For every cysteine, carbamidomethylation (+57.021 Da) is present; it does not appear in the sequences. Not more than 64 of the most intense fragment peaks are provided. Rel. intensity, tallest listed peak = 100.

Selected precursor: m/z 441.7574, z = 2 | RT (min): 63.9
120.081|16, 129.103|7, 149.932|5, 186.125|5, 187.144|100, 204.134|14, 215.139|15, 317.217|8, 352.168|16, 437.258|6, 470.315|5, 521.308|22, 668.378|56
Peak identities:
mz,ion
120.081,F immonium
129.103,y1-H2O
186.125,y2-H2O
187.144,a2
204.134,y2
215.139,b2
317.217,y3
352.168,internal-FGF
521.308,y5
668.378,y6
Suggested sequence: TLFGFLGK (99%)
Calculated mass: 881.5011 Da
Error: -1.0 ppm
Explained intensity: 94%
Bond coverage: 4 of 7
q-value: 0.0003
Protein's organism: Homo sapiens
Precursor neutral mass: 881.500 Da
Order not fixed by the main ion series: T1-L2, G4-F5, G7-K8

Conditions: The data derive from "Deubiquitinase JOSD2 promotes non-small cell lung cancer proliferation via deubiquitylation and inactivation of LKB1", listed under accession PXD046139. The material is from Homo sapiens. enzyme=trypsin. Acquisition: HCD on Q Exactive Plus.